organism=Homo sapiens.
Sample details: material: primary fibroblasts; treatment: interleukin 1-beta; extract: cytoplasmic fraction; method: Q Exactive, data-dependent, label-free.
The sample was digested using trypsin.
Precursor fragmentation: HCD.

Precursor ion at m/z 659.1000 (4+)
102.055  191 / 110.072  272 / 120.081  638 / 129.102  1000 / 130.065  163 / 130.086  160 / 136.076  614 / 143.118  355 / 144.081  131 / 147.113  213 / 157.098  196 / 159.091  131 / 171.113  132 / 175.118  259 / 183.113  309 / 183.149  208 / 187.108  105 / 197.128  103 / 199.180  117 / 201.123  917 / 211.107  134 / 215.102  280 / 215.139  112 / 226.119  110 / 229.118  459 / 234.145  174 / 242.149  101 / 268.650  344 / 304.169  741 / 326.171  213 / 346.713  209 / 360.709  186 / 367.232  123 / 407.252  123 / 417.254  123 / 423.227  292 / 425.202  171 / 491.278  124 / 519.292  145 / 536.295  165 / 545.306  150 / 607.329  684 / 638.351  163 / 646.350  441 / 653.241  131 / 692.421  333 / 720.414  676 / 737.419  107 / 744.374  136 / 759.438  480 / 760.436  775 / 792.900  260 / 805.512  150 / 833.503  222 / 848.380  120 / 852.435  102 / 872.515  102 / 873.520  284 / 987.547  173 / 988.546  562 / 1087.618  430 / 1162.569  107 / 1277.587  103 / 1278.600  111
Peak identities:
y(1) +K	147.113
y(2) +S	234.145
y(4) +KE	491.278
y(5) +F	638.351
y(6) +V	737.419
y(7) +D	852.435
y(9) +YF	1162.569
y(10) +D	1277.587
y(12)²⁺ +PI	744.374
y(13)²⁺ +P	792.900
b(3) +RIH	407.252
b(4) +E	536.295
b(4)²⁺	268.650
b(5) +A	607.329
b(5)²⁺	304.169
b(6) +I	720.414
b(6)²⁺	360.709
b(7) +I	833.503
b(7)²⁺	417.254
y(1)-H2O	129.102
y(1)-NH3	130.086
a(6)	692.421
int PID	326.171
int PPID	423.227
imm. E	102.055
imm. H	110.072
imm. F	120.081
imm. Y	136.076
y(10) isotope	1278.600
ID: RIHEAIIQSPPIDYFDVFKESK as its M+1 isotope (0.90)
Molecular formula: C122H186N30O35; Explained intensity: 49%; Protein: Damage-control phosphatase ARMT1 (ARMT1, Q9H993); Residues: 123-144; Observed mass: 2632.371 Da (M+1 peak); Residues whose order the peaks leave open: R1-H3, Q8-S9, P11-I12, Y14-F15, K19-E20